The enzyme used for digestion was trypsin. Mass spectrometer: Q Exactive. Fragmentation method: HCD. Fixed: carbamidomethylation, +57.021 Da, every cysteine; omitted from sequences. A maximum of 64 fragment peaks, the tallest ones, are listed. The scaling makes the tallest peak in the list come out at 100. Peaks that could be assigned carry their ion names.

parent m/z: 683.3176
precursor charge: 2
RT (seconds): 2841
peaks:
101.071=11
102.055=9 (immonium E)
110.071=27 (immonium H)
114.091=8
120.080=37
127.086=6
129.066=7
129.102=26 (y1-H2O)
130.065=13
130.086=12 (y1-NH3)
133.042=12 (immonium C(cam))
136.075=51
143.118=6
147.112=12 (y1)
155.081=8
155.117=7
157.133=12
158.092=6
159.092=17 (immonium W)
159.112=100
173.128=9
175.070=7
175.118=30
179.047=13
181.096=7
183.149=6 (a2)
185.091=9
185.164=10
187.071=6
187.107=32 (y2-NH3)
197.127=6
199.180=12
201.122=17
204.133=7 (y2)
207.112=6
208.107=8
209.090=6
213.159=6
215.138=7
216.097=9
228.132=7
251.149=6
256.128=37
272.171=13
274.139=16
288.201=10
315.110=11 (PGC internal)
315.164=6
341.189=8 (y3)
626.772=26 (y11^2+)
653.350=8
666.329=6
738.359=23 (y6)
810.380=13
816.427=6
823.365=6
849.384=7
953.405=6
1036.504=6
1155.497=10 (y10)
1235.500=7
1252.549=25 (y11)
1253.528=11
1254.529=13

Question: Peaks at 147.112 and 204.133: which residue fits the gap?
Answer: Observed 57.021, residue mass 57.021, matched to glycine (G).

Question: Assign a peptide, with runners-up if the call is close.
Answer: LPGCAEPWNHGK
Assignment confidence: high, 99%

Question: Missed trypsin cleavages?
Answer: No missed cleavages.

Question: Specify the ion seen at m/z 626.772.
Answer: Identity of m/z 626.772: y11^2+ - the last 11 residues (PGCAEPWNHGK), charge 2+.